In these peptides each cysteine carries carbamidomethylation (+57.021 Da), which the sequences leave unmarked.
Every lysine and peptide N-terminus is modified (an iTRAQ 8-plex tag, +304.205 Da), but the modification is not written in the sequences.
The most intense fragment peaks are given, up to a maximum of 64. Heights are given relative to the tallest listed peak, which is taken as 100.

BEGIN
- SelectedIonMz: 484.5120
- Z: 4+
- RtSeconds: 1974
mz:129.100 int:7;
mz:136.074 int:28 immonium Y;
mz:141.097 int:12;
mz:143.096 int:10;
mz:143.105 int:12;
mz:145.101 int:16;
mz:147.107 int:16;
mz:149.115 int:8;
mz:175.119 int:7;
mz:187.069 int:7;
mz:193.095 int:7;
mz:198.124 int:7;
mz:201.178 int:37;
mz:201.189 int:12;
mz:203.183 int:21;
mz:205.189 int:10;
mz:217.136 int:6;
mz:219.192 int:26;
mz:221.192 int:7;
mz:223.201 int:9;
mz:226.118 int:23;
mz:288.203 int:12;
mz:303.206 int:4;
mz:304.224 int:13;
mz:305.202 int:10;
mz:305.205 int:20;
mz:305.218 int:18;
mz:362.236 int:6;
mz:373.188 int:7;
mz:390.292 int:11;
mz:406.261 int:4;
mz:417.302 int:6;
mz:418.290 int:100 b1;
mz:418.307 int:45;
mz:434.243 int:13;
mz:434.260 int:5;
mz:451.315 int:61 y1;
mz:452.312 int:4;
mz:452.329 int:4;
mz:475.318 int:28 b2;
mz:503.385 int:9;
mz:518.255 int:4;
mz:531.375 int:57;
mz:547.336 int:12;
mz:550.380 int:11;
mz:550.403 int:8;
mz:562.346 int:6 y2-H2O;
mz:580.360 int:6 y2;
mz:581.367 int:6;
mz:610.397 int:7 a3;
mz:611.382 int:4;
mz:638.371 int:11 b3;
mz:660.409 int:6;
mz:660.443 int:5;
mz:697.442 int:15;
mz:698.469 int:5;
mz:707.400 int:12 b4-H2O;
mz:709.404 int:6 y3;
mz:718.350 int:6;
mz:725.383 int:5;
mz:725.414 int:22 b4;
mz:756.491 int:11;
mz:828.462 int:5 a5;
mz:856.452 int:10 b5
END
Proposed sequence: IGYSMIADAEEK, 99%
Formula: C71[13C]14H139N19[15N]2O27S
Calculated mass: 1934.0280 Da
Precursor mass error: -4.7 ppm
Bond coverage: 8 of 11
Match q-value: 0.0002
Order taken from the database: I6-A9

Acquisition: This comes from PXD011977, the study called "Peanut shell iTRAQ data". The sample was prepared from Arachis hypogaea. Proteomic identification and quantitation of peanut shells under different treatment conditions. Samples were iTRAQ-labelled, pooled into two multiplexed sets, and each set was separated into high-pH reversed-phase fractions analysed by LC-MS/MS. Sample conditions: run type: fraction series; material: shell; extract: high-pH reversed-phase peptide fraction; itraq channels: mixed treatment conditions. Cleaved with trypsin. Spectra were acquired on TripleTOF 5600.